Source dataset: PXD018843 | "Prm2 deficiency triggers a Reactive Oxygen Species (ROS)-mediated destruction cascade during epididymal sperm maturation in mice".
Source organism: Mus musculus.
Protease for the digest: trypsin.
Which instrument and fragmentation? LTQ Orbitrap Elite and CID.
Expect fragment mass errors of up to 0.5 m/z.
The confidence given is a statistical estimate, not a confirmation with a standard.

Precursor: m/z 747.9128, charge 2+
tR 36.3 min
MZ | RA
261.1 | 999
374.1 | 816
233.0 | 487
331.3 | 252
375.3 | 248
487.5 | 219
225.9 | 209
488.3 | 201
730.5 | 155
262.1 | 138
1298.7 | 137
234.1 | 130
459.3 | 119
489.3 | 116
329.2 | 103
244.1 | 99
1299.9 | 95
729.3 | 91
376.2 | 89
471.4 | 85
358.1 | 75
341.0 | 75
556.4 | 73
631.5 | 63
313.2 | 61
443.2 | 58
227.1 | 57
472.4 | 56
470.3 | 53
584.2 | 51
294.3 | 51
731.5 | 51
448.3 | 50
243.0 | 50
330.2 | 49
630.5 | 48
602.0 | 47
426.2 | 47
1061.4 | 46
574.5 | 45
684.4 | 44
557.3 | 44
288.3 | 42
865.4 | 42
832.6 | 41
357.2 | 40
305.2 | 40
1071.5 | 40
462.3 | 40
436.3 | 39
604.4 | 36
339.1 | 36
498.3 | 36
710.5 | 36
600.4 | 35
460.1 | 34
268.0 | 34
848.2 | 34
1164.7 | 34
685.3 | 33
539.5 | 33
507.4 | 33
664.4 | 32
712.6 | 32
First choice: VPPLQQSDVSLPSK [0.90]
Chemical formula: C66H111N17O22 | Precursor error: +1.4 ppm | Bond coverage: 4 of 13 | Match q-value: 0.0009 | Observed mass: 1493.811 Da
Annotation:
m/z 331.3: y3+
m/z 1298.7: y12+
m/z 313.2: y3-H2O+
m/z 294.3: b3+
m/z 630.5: y6+
m/z 426.2: y4-H2O+
m/z 865.4: b8+
m/z 1071.5: y10-NH3+
m/z 1164.7: b11+
m/z 507.4: a5+